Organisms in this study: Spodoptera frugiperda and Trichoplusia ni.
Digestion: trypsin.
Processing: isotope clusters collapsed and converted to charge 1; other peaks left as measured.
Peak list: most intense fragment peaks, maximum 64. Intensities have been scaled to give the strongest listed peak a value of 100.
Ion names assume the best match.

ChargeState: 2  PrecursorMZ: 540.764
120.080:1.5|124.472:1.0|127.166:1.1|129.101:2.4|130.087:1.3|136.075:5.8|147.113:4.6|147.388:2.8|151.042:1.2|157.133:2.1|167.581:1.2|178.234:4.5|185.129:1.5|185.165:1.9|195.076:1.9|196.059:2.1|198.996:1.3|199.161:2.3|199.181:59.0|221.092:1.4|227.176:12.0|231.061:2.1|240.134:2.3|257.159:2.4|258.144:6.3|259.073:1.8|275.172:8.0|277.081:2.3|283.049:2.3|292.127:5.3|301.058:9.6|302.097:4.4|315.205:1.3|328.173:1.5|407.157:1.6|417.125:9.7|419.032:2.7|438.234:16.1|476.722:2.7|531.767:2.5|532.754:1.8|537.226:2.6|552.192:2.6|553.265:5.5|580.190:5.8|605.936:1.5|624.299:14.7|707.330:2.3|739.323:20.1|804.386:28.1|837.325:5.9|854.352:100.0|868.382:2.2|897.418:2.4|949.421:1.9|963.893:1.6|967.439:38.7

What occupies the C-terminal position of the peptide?
It is lysine (K).

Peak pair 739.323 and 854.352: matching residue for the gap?
Here the gap is 115.029, a match for aspartate (D) with its residue mass of 115.027.

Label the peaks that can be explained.
  147.113 y1
  275.172 y2
  438.234 y3
  553.265 y4
  624.299 y5
  739.323 y6
  854.352 y7
  967.439 y8
  227.176 b2
  129.101 y1-H2O
  130.087 y1-NH3
  257.159 y2-H2O
  258.144 y2-NH3
  837.325 y7-NH3
  949.421 y8-H2O
  199.181 a2
  231.061 DD internal
  292.127 YQ internal
  302.097 DDA internal
  407.157 DYQ internal
  417.125 DDAD internal
  136.075 imm. Y

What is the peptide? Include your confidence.
1. LLDDADYQK - very strong